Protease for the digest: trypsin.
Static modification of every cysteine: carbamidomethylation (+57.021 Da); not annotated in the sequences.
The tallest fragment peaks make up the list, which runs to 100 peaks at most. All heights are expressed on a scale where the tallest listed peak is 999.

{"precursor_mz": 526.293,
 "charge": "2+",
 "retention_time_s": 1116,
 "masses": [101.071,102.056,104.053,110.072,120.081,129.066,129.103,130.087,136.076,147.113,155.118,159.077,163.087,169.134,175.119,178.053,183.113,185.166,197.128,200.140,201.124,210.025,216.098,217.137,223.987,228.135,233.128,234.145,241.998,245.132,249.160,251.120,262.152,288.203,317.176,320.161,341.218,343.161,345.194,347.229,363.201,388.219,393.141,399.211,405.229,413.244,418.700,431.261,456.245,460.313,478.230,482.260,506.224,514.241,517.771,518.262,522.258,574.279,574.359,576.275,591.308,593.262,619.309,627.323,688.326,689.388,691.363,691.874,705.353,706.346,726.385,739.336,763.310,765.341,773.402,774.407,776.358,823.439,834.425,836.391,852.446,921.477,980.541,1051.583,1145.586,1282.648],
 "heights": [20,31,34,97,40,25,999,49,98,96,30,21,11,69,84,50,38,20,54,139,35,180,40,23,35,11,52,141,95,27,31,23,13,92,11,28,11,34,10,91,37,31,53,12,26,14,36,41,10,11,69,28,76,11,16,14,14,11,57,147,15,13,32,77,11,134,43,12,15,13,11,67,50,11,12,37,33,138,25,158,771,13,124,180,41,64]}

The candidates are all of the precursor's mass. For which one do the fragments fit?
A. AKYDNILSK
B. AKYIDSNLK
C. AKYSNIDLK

AKYDNILSK, choice A.

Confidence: 99%
Annotated peaks: 147.113 = y1, 234.145 = y2, 347.229 = y3, 460.313 = y4, 574.359 = y5, 689.388 = y6, 345.194 = y6²⁺, 852.446 = y7, 980.541 = y8, 200.140 = b2, 363.201 = b3, 478.230 = b4, 705.353 = b6, 129.103 = y1-H2O, 130.087 = y1-NH3, 482.260 = y8-NH3²⁺, 183.113 = b2-NH3, 688.326 = b6-NH3, 1051.583 = prec, 341.218 = internal-NIL, 343.161 = internal-DNI, 393.141 = internal-YDN, 456.245 = internal-DNIL, 506.224 = internal-YDNI, 136.076 = imm(Y)